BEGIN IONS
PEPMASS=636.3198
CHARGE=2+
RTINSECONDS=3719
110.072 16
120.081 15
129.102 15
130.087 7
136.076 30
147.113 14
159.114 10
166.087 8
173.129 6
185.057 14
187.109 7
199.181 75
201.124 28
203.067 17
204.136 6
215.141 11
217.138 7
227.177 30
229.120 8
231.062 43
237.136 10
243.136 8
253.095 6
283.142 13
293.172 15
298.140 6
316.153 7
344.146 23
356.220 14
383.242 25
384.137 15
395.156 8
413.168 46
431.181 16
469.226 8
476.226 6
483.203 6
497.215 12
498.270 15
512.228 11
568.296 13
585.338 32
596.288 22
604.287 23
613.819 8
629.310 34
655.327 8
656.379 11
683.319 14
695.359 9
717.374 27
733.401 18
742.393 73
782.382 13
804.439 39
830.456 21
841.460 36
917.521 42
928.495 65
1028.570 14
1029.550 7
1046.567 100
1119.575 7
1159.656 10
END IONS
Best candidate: DDLSVLMDHVK [confident, 99%]
Modified residues: none
Theoretical neutral mass: 1270.6227 Da
Intensity explained: 37%
Cleavages seen: 8 of 10
From protein: Flavohemoprotein (YHB1, P39676)
Location: 69-79
Protein's organism: Saccharomyces cerevisiae
Precursor neutral mass: 1270.625 Da
Peptide ends: one end was not made by the enzyme
Stretches of unproven order: H9-V10
Fragment matches:
- y1, 147.113
- y3, 383.242
- y4, 498.270
- y5, 629.310
- y6, 742.393
- y7, 841.460
- y8, 928.495
- b2, 231.062
- b3, 344.146
- b4, 431.181
- y1-H2O, 129.102
- y1-NH3, 130.087
- b4-H2O, 413.168
- a2, 203.067
- a3, 316.153
- int. MDH, 384.137
- int. MDHV, 483.203
- imm. H, 110.072

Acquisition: The analysed material came from Saccharomyces cerevisiae. Percoll-gradient purified mitochondria from YPGlyA-grown cells, guanidine lysis, acetone precipitation, tryptic digestion; Evosep One with Orbitrap Exploris 480, DDA positive mode; searches include phosphoadenosine (HKSTY) and phosphorylation variable modifications. Sample conditions: material: mitochondria; genotype: wild type; method: Orbitrap Exploris 480, DDA positive mode. Proteins were cut into peptides with trypsin. The experiment used HCD for fragmentation.